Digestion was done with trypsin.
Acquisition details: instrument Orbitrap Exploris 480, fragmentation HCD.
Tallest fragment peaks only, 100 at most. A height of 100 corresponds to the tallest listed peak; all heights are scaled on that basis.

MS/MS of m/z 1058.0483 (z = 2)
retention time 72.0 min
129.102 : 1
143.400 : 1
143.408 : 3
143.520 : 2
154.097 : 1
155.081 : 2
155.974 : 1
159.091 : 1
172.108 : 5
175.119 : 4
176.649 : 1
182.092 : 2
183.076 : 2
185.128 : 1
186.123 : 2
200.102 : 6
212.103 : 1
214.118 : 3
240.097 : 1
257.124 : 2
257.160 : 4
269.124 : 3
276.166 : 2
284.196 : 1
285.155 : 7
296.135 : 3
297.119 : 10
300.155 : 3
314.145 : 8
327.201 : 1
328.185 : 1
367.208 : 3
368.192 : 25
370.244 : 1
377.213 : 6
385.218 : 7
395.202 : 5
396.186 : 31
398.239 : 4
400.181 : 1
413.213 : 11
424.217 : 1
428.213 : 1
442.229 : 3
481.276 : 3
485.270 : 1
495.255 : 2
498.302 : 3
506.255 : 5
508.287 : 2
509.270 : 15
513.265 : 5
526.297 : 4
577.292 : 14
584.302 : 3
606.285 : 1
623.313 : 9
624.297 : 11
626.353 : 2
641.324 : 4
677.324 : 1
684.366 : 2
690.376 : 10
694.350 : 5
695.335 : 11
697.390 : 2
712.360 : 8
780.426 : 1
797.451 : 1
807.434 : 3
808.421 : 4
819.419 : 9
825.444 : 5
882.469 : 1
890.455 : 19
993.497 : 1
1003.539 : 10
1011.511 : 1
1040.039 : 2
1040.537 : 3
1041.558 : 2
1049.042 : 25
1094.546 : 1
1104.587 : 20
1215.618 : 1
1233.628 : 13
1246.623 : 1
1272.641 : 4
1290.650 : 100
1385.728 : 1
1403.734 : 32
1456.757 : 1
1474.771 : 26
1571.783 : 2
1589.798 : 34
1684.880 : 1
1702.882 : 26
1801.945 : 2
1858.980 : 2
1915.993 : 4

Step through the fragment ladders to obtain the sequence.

Precursor m/z 1058.0483 at 2+ works out to 2114.082 Da neutral mass.

The y ladder begins at 19.018 (water plus a proton) and is read from the C-terminus:
y1 175.119: +156.101 = R
y2 276.166: +101.047 = T
y3 377.213: +101.047 = T
y4 506.255: +129.042 = E
y5 577.292: +71.037 = A
y6 690.376: +113.084 = L/I
y7 819.419: +129.043 = E
y8 890.455: +71.036 = A
y9 1003.539: +113.084 = L/I
y10 1104.587: +101.048 = T
y11 1233.628: +129.041 = E
y12 1290.650: +57.022 = G
y13 1403.734: +113.084 = L/I
y14 1474.771: +71.037 = A
y15 1589.798: +115.027 = D
y16 1702.882: +113.084 = L/I
y17 1801.945: +99.063 = V
y18 1858.980: +57.035 = G
y19 1915.993: +57.013 = G
Last y ion to MH+: 199.10 = a gap that may be A + Q (this step gives no order)

b-ion ladder, read starting at the N-terminus, from a single proton (1.007):
b2 200.102: +199.095 = a gap that may be A + Q (this step gives no order)
b3 257.124: +57.022 = G
b4 314.145: +57.021 = G
b5 413.213: +99.068 = V
b6 526.297: +113.084 = L/I
b7 641.324: +115.027 = D
b8 712.360: +71.036 = A
b9 825.444: +113.084 = L/I
b10 882.469: +57.025 = G
b11 1011.511: +129.042 = E

What the steps support is (199.095 Da)GGVLDALGETLAELAETTR; they leave the rest open. Mass does not tell L from I, so L stands for either.

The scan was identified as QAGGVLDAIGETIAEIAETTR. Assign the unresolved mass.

- QA: calculated 199.096, observed 199.095
Its calculated mass is 2114.086 Da, and the precursor gives 2114.082.

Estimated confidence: 0.99
Peak labels: {"175.119": "y1+", "276.166": "y2+", "377.213": "y3+", "506.255": "y4+", "577.292": "y5+", "690.376": "y6+", "819.419": "y7+", "890.455": "y8+", "1003.539": "y9+", "1104.587": "y10+", "1233.628": "y11+", "1290.650": "y12+", "1403.734": "y13+", "1474.771": "y14+", "1589.798": "y15+", "1702.882": "y16+", "1801.945": "y17+", "1858.980": "y18+", "1915.993": "y19+", "200.102": "b2+", "257.124": "b3+", "314.145": "b4+", "413.213": "b5+", "526.297": "b6+", "641.324": "b7+", "712.360": "b8+", "825.444": "b9+", "882.469": "b10+", "1011.511": "b11+", "1215.618": "y11-H2O+", "1272.641": "y12-H2O+", "1385.728": "y13-H2O+", "1456.757": "y14-H2O+", "1571.783": "y15-H2O+", "1684.880": "y16-H2O+", "182.092": "b2-H2O+", "183.076": "b2-NH3+", "240.097": "b3-NH3+", "296.135": "b4-H2O+", "297.119": "b4-NH3+", "395.202": "b5-H2O+", "396.186": "b5-NH3+", "508.287": "b6-H2O+", "509.270": "b6-NH3+", "623.313": "b7-H2O+", "624.297": "b7-NH3+", "694.350": "b8-H2O+", "695.335": "b8-NH3+", "807.434": "b9-H2O+", "808.421": "b9-NH3+", "993.497": "b11-H2O+", "1094.546": "b12-H2O+", "172.108": "a2+", "385.218": "a5+", "498.302": "a6+", "684.366": "a8+", "797.451": "a9+", "1049.042": "parent-H2O++", "185.128": "internal AI", "214.118": "internal GGV", "285.155": "internal AGGV", "300.155": "internal LDA", "327.201": "internal GGVL", "328.185": "internal VLD"}